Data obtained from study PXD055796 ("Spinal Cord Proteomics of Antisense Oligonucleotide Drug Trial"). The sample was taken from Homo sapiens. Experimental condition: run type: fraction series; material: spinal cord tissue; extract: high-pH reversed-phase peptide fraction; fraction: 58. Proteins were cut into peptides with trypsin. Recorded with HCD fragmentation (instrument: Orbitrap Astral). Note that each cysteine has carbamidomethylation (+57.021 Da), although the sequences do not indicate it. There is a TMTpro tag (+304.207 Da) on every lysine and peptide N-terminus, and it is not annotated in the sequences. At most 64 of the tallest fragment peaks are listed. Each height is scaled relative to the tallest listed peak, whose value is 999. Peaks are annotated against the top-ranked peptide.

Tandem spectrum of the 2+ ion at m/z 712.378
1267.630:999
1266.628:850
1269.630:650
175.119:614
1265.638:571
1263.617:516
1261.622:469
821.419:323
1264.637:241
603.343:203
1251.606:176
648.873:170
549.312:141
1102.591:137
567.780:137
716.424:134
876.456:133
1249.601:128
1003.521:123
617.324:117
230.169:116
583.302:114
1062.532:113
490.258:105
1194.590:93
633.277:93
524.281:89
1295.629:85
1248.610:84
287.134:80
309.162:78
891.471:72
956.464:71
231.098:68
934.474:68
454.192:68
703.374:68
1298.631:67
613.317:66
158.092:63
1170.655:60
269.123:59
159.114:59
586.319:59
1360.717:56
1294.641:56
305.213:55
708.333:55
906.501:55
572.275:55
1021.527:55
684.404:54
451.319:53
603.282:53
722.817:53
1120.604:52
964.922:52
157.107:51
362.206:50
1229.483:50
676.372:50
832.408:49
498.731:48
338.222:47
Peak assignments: y1-H2O+ = 157.11, y1-NH3+ = 158.09, y1+ = 175.12, y2-NH3+ = 287.13, whole tag = 305.21, y4+ = 490.26, y5-NH3+ = 586.32, y5+ = 603.34, precursor-H2O++ = 703.37, b4+ = 708.33, y6+ = 716.42, b5+ = 821.42, y7+ = 876.46, b7-H2O+ = 1003.52, b7+ = 1021.53, y9+ = 1062.53, b8-H2O+ = 1102.59, b8+ = 1120.60
Rank 1: GGECLLSVER (99%)
Chemical formula: C53[13C]7H103N15[15N]2O20S; Calculated monoisotopic mass: 1422.7462 Da; Explained intensity: 25%; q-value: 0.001; Taxon: Homo sapiens; Observed mass: 1422.741 Da